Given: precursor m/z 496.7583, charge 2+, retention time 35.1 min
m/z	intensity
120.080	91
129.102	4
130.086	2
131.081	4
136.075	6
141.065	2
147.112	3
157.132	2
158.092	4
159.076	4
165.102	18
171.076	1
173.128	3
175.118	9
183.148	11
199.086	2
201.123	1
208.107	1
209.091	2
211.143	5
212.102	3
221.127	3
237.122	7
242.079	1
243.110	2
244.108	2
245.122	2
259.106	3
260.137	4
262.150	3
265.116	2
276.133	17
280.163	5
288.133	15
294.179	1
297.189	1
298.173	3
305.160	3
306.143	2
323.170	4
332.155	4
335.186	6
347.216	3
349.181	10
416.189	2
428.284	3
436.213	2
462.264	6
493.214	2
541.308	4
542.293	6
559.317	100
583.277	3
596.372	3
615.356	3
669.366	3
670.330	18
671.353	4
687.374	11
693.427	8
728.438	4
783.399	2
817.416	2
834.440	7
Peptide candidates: {"GTFQPLSSR": 0.99}
Modifications: none; Formula: C43H69N13O14; Theoretical neutral mass: 991.5087 Da; Precursor error: -6.7 ppm; Explained intensity: 72%; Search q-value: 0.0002; Protein match: WD repeat-containing protein 46 (Wdr46, Q9Z0H1); Protein positions: 389-397; Observed mass: 991.502 Da; Residues the ladder does not order: G1-T2
Fragment matches:
| m/z | ion |
|---|---|
| 175.12 | y1 |
| 262.15 | y2 |
| 349.18 | y3 |
| 462.26 | y4 |
| 559.32 | y5 |
| 280.16 | y5^2 |
| 687.37 | y6 |
| 834.44 | y7 |
| 159.08 | b2 |
| 306.14 | b3 |
| 158.09 | y1-17 |
| 245.12 | y2-17 |
| 332.16 | y3-17 |
| 541.31 | y5-18 |
| 542.29 | y5-17 |
| 669.37 | y6-18 |
| 335.19 | y6-18^2 |
| 817.42 | y7-17 |
| 141.07 | b2-18 |
| 288.13 | b3-18 |
| 416.19 | b4-18 |
| 131.08 | a2 |
| 173.13 | internal-LS-28 |
| 183.15 | internal-PL-28 |
| 201.12 | internal-LS |
| 211.14 | internal-PL |
| 276.13 | internal-FQ |
| 298.17 | internal-PLS |
| 120.08 | Imm-F |

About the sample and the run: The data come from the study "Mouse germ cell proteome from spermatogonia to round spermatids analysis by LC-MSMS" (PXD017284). Species of origin: Mus musculus. Recorded for this sample: material: male germ cells; fraction: fraction 4. Proteolytic enzyme: trypsin. Peptides were fragmented with HCD and the spectra were recorded on Q Exactive HF.